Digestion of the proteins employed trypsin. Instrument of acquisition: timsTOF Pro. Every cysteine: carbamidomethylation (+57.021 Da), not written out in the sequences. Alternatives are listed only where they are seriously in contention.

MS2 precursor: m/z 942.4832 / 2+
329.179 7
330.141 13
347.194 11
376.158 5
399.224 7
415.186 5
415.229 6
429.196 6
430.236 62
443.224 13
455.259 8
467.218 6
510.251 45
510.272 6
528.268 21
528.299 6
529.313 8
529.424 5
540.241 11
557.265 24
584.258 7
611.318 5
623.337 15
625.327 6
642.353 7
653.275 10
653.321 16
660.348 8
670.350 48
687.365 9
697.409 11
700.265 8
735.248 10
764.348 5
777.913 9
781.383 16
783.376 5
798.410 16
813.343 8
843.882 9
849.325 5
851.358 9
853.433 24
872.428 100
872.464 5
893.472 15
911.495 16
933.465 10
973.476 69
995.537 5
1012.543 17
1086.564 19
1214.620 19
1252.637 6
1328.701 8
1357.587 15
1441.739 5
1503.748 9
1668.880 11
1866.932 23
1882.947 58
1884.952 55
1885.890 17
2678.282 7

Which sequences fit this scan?
SQNLNIQITPDMVPSAR (0.99)

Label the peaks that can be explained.
430.236: y4, 529.313: y5, 660.348: y6, 872.428: y8, 973.476: y9, 1086.564: y10, 1214.620: y11, 1441.739: y13, 777.913: y14^2, 1668.880: y15, 330.141: b3, 443.224: b4, 557.265: b5, 670.350: b6, 798.410: b7, 911.495: b8, 1012.543: b9, 540.241: b5-NH3, 653.321: b6-NH3, 781.383: b7-NH3, 893.472: b8-H2O, 415.229: a4, 642.353: a6, 455.259: internal NLNI

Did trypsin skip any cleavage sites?
Missed sites: 0.

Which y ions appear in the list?
y4, y5, y6, y8, y9, y10, y11, y13, y14 and y15.